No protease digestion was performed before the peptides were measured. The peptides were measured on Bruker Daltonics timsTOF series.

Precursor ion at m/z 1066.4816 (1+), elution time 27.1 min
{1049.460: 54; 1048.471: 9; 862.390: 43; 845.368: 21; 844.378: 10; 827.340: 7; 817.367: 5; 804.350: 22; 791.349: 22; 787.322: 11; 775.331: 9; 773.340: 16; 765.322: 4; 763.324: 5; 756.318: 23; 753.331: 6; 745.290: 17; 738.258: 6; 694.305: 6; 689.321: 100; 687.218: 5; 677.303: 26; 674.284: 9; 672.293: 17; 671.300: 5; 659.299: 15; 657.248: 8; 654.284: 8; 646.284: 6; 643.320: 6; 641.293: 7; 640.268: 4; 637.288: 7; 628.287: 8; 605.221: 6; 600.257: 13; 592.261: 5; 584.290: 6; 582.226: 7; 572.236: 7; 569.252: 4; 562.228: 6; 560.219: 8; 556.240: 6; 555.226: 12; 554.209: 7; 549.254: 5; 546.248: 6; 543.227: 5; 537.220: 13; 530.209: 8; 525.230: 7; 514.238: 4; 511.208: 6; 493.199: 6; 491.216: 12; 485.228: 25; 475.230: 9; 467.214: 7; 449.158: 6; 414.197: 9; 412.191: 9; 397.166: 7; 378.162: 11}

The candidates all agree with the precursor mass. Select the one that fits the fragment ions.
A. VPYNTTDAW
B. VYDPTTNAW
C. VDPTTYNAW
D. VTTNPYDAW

Chosen: B (VYDPTTNAW). In terms of matched b and y ions, the counts are 2 for A, 9 for B, 5 for C and 4 for D.

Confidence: 99%
Peaks accounted for: 378.16 (b_3), 414.20 (PTTN internal), 475.23 (b_4), 485.23 (PTTNA internal), 491.22 (y_4), 592.26 (y_5), 659.30 (b_6-18), 671.30 (y_6-18), 672.29 (y_6-17), 677.30 (b_6), 689.32 (y_6), 773.34 (b_7-18), 787.32 (y_7-17), 791.35 (b_7), 804.35 (y_7), 844.38 (b_8-18), 845.37 (b_8-17), 862.39 (b_8), 1048.47 (parent-18), 1049.46 (parent-17)